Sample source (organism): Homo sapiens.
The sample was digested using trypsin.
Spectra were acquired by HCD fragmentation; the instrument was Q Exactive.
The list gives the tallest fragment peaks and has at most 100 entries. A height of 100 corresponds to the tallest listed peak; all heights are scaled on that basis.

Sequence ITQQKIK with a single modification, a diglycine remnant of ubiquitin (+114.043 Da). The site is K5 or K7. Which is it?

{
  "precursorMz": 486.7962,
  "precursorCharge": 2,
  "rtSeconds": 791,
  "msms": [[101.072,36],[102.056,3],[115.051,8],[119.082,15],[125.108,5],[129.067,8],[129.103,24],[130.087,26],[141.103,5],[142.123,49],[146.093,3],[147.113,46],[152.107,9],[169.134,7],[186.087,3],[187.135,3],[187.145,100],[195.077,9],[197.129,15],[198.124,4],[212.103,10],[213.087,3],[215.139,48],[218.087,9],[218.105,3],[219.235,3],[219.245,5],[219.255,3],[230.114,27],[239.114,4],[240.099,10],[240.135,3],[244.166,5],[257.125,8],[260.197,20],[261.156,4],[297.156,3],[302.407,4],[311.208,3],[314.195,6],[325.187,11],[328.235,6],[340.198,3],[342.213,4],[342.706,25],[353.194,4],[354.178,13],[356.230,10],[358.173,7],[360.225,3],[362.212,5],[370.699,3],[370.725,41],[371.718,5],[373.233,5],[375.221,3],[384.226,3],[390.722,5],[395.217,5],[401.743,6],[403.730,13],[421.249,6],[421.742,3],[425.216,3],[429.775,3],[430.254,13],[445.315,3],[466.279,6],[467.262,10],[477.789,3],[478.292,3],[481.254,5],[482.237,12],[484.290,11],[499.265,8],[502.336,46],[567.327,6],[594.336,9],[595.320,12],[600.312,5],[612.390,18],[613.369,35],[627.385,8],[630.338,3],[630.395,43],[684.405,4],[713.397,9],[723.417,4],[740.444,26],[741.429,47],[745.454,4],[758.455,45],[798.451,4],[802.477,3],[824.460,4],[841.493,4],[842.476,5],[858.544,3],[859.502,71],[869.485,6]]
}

Modification at K5 explains y1 at 147.113, y2 at 260.197 and b5 at 713.397; modification at K7 does not. The modification is placed on K5, which gives ITQQK[GG]IK.

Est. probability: 99%
Fragment annotation:
101.072  imm. Q
129.103  y1-H2O
130.087  y1-NH3
147.113  y1
187.145  a2
197.129  b2-H2O
212.103  internal-TQ-H2O
215.139  b2
230.114  internal-TQ
257.125  internal-QQ
260.197  y2
325.187  b3-H2O
328.235  internal-K[GG]I-CO
356.230  internal-K[GG]I
358.173  internal-TQQ
421.249  y6-H2O^2+
421.742  y6-NH3^2+
430.254  y6^2+
477.789  precursor-H2O^2+
478.292  precursor-H2O^2+ isotope
484.290  internal-QK[GG]I
499.265  internal-QQK[GG]
502.336  y3
600.312  internal-TQQK[GG]
613.369  y4-NH3
630.395  y4
713.397  b5
741.429  y5-NH3
758.455  y5
841.493  y6-H2O
842.476  y6-NH3
859.502  y6